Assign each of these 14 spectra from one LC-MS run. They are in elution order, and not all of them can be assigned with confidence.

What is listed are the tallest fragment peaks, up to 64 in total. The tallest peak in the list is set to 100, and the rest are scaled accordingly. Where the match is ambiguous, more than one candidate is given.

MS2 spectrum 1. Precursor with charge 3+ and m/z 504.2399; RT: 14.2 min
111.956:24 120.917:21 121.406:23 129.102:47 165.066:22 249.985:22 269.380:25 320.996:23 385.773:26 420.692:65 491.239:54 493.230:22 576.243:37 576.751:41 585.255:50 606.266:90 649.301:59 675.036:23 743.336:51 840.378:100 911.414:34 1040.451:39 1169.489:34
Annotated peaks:
ion	m/z
y4	491.239
y5	606.266
y7	840.378
y7++	420.692
y8	911.414
y9	1040.451
y10	1169.489
y10++	585.255
y11++	649.301
y10-H2O++	576.243
Best candidate: VNKEEAPHDC(+57.02)AAR(+14.02)
Match confidence: 80%
Next best: VNKEEAPHD(+14.02)C(+57.02)AAR - 5%

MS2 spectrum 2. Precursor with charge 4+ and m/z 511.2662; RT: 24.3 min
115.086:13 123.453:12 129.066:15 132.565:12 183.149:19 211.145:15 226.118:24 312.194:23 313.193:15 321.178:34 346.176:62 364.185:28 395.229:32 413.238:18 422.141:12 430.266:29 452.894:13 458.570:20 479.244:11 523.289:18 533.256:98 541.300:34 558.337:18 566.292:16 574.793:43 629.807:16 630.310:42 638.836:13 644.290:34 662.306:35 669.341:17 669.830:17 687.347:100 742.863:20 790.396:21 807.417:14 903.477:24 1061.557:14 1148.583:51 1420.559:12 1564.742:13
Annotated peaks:
ion	m/z
y3	321.178
y5	533.256
y6	662.306
y7	790.396
y8	903.477
y10	1061.557
y11	1148.583
y11++	574.793
y13++	687.347
y13+++	458.570
b2	211.145
b3	312.194
b4	413.238
b5	541.300
y6-H2O	644.290
y12-H2O++	629.807
y12-NH3++	630.310
y14-NH3++	742.863
b4-H2O	395.229
b5-H2O	523.289
a2	183.149
int. QP	226.118
Best candidate: PLTTQQPQSGTLKEPDSSK
Match confidence: 99%

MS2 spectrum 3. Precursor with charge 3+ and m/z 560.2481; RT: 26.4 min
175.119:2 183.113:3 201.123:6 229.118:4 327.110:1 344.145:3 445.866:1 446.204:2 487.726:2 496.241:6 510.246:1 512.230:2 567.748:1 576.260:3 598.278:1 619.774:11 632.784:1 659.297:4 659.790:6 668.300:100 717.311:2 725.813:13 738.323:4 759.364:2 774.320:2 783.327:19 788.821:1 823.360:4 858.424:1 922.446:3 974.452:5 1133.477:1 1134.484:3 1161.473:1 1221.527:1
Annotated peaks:
ion	m/z
y1	175.119
y3	512.230
y5	738.323
y7++	496.241
y8++	576.260
y9++	619.774
y10++	668.300
y10+++	445.866
y11++	725.813
y12++	783.327
b2	229.118
b3	344.145
y7-NH3	974.452
y7-NH3++	487.726
y8-NH3	1134.484
y8-NH3++	567.748
y10-H2O++	659.297
y10-NH3++	659.790
y12-H2O++	774.320
a2	201.123
int. PSC(+57.02)PR	598.278
y10+++ isotope	446.204
Best candidate: LDDPSC(+57.02)PRPEC(+71.04)YR
Match confidence: 75%

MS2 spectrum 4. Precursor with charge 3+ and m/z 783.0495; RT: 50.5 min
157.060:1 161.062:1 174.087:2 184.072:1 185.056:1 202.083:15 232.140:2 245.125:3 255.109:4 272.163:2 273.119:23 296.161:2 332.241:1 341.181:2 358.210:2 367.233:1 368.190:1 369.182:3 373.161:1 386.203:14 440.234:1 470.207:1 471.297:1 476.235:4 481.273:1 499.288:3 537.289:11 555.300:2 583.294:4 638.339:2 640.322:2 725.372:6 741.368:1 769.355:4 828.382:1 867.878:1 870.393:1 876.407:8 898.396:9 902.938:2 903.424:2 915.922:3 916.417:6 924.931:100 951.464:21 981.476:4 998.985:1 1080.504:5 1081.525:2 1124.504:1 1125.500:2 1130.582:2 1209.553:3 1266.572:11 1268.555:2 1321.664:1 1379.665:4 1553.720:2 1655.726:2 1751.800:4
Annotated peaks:
ion	m/z
y2	232.140
y4	440.234
y5	537.289
y6	638.339
y7	725.372
y9	951.464
y9++	476.235
y10	1080.504
y11	1209.553
y12	1266.572
y13	1379.665
y14	1553.720
y16	1751.800
y16++	876.407
y17++	924.931
y18++	981.476
b2	202.083
b3	273.119
b4	386.203
b5	499.288
y17-H2O++	915.922
y17-NH3++	916.417
b2-H2O	184.072
b2-NH3	185.056
b3-H2O	255.109
b4-H2O	368.190
b4-NH3	369.182
b5-H2O	481.273
a2	174.087
a3	245.125
a4	358.210
int. SAI	272.163
int. PPT	296.161
int. PPTC(+71.04)	470.207
int. PPTC(+71.04)L	583.294
Best candidate: NSAILPPTC(+71.04)LGEEPESTPAHGR
Match confidence: 75%

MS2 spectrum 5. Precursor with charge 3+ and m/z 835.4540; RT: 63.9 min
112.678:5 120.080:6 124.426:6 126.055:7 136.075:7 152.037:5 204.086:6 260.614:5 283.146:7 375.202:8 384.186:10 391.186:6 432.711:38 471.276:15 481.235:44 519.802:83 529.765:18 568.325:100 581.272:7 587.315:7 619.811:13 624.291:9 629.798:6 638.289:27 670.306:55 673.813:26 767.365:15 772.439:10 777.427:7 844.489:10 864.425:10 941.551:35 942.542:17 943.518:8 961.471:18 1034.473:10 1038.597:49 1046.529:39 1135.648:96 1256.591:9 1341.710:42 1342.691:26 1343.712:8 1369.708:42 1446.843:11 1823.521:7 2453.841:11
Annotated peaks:
ion	m/z
y8	844.489
y9	941.551
y9++	471.276
y10	1038.597
y10++	519.802
y11	1135.648
y11++	568.325
y14	1446.843
y15++	772.439
b5	670.306
b6	767.365
b6++	384.186
b7	864.425
b7++	432.711
b8	961.471
b8++	481.235
b9++	529.765
b12	1369.708
b11-H2O++	619.811
a12	1341.710
Best candidate: NR(+14.02)PC(+57.02)QPPPPPTLPPPSLATPLSR
Match confidence: 35%

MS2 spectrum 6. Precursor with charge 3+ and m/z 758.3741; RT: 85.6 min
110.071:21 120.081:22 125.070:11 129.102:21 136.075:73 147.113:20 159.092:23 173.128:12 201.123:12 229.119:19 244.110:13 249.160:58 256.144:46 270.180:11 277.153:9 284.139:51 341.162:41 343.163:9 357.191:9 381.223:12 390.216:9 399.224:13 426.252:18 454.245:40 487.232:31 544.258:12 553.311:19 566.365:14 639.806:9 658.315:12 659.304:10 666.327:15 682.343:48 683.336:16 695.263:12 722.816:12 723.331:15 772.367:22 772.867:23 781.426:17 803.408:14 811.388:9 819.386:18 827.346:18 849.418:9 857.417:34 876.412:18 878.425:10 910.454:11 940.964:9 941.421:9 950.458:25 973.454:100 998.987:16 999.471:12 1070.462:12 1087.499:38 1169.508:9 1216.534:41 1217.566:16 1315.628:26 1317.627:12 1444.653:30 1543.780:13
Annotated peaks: -
Best candidate: no confident match

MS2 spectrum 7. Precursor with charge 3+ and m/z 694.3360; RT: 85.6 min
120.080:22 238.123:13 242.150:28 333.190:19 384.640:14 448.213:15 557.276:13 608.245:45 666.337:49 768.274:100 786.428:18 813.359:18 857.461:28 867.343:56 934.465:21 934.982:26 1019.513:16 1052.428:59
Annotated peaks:
ion	m/z
y3	333.190
y4	448.213
y5	608.245
y6	768.274
y6++	384.640
y7	867.343
y9	1052.428
b3	242.150
F immonium	120.080
Best candidate: GALLANFLTQGQVC(+57.02)C(+57.02)N(+0.98)GTR
Match confidence: 90%

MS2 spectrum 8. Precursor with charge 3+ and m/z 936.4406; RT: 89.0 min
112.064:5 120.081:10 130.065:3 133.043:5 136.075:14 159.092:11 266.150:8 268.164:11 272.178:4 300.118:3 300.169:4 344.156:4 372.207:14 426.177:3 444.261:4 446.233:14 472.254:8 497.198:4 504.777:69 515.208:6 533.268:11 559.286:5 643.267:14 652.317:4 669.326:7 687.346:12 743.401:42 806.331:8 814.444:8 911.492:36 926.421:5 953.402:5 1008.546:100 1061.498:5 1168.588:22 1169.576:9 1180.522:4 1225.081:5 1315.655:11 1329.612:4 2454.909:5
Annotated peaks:
ion	m/z
y4	446.233
y5	533.268
y7	743.401
y7++	372.207
y8	814.444
y9	911.492
y10	1008.546
y10++	504.777
y11	1168.588
y12	1315.655
b4	472.254
b5	559.286
b6	687.346
b12	1329.612
b3-H2O	268.164
b6-H2O	669.326
a4	444.261
int. PPA	266.150
int. LW-CO	272.178
int. PSD	300.118
int. LW	300.169
int. SQQ	344.156
int. C(+57.02)PPA	426.177
int. PSDSQ	515.208
int. PSDSQQ	643.267
F immonium	120.081
C(cam) immonium	133.043
Y immonium	136.075
W immonium	159.092
Best candidate: ATLWSQPSDSQQYFC(+57.02)PPAPLSPSSR
Match confidence: 99%

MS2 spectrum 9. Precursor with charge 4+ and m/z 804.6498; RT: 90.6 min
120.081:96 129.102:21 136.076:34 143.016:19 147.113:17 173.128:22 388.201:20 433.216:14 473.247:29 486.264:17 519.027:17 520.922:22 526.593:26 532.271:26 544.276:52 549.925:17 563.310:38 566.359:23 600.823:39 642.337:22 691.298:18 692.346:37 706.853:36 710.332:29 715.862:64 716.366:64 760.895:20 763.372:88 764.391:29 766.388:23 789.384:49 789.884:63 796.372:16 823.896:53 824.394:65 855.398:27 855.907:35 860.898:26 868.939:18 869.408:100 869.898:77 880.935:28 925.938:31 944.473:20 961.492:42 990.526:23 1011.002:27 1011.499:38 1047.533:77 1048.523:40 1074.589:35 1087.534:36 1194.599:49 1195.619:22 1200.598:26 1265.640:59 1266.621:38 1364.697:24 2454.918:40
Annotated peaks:
ion	m/z
y1	147.113
y5	563.310
y6	692.346
y7	763.372
y9	990.526
y10	1047.533
y11	1194.599
y12	1265.640
y13	1364.697
b8++	473.247
b10	1087.534
b10++	544.276
b11++	600.823
b13++	715.862
b14++	789.384
b14+++	526.593
b15++	869.408
b16++	925.938
b18++	1011.002
y1-H2O	129.102
b12-H2O++	642.337
b13-H2O++	706.853
b15-NH3++	860.898
F immonium	120.081
b13++ isotope	716.366
b14++ isotope	789.884
b18++ isotope	1011.499
Best candidate: LLGIHC(+57.02)HNAALTEM(+15.99)C(+57.02)LVAFGNLAELESSK as its M+1 isotope
Match confidence: 99%

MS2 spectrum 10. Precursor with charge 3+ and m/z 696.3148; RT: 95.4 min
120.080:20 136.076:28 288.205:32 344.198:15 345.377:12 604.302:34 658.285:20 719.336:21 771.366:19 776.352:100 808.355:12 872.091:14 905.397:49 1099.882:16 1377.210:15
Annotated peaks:
ion	m/z
y2	288.205
y5	604.302
y6	719.336
y7	776.352
y8	905.397
b6	658.285
b7	771.366
F immonium	120.080
Y immonium	136.076
Best candidate: SPTDWALFTYEGN(+0.98)SNDIR
Match confidence: 80%
Next best: SPTDWALFTYEGNSN(+0.98)DIR - 5%

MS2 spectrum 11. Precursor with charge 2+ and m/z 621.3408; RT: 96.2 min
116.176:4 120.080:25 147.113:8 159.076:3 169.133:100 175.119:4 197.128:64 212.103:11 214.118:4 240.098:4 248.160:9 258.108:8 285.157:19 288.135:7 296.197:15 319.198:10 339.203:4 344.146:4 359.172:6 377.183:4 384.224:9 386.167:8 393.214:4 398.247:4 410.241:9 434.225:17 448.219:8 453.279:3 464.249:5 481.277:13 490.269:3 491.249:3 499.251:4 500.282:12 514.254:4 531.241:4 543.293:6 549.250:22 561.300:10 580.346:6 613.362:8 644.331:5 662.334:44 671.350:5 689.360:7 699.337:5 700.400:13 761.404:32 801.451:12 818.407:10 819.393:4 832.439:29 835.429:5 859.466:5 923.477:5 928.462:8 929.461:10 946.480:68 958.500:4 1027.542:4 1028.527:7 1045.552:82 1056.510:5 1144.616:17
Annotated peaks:
ion	m/z
y1	147.113
y2	248.160
y3	319.198
y4	434.225
y5	549.250
y6	662.334
y7	761.404
y8	832.439
y9	946.480
y10	1045.552
y11	1144.616
b2	197.128
b3	296.197
b4	410.241
b5	481.277
b6	580.346
b9	923.477
y5-H2O	531.241
y6-H2O	644.331
y9-NH3	929.461
y10-H2O	1027.542
y10-NH3	1028.527
b4-NH3	393.214
b5-NH3	464.249
a2	169.133
a5	453.279
int. VN	214.118
int. VNA	285.157
int. IDD	344.146
int. VVNA	384.224
Best candidate: PVVNAVIDDATK
Match confidence: 99%

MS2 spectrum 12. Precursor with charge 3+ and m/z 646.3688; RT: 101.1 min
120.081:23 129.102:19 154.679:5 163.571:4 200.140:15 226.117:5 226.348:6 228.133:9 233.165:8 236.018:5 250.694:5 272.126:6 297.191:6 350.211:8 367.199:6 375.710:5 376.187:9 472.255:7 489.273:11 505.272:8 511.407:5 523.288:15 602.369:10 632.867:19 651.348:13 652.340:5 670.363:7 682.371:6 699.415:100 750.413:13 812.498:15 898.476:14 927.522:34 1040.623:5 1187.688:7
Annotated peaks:
ion	m/z
y4	489.273
y5	602.369
y6	699.415
y6++	350.211
y7	812.498
y8	927.522
y9	1040.623
y10	1187.688
b2	228.133
b5	523.288
b7	651.348
b8	750.413
y4-NH3	472.255
b5-H2O	505.272
a1	129.102
a2	200.140
a3	297.191
int. PAG	226.117
int. APTP	367.199
int. FID	376.187
F immonium	120.081
Best candidate: (+57.02)-VAPTPAGVFIDIPISNIR
Match confidence: 75%

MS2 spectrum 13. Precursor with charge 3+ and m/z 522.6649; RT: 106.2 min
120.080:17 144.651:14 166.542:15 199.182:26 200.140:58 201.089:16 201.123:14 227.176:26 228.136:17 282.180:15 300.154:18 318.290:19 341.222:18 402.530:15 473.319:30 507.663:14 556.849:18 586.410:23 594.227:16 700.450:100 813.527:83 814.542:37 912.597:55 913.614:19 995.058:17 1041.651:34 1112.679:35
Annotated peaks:
ion	m/z
y3	473.319
y4	586.410
y5	700.450
y6	813.527
y7	912.597
y8	1041.651
y9	1112.679
y9++	556.849
b2	228.136
b3	341.222
a2	200.140
int. LL-CO	199.182
int. AE	201.089
int. LL	227.176
Best candidate: NLLLAEVINIIK(+57.02)R
Match confidence: 70%

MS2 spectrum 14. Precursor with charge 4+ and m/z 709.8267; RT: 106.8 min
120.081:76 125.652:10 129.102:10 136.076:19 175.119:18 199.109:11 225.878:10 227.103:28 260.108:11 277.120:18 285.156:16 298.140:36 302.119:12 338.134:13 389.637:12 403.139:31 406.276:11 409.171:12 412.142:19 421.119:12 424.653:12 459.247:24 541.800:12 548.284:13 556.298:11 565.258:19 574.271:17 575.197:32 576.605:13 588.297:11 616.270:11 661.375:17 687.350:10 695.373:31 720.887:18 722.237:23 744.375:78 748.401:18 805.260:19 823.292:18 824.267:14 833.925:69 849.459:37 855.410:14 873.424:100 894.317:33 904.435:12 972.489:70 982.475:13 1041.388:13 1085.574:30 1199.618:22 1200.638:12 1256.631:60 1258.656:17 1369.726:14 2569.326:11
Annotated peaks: -
Best candidate: none found

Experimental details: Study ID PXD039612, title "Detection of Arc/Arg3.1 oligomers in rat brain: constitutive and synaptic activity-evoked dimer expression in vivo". Sample organism: Rattus norvegicus. The study asks whether Arc/Arg3.1 forms oligomers in mammalian brain, using in situ crosslinking, Arc immunoprecipitation and SDS-PAGE. Gel bands matching Arc monomer, dimer or oligomer sizes were excised and analysed by LC-MS/MS to confirm Arc in them. Dentate gyrus tissue after LTP induction in rats was compared with contralateral control tissue by immunoblotting. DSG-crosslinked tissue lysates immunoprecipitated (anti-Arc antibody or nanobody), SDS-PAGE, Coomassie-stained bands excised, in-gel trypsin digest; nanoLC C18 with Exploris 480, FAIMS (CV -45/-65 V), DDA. The protein sample was treated with trypsin for digestion. Run on Orbitrap Exploris 480, fragmented with HCD.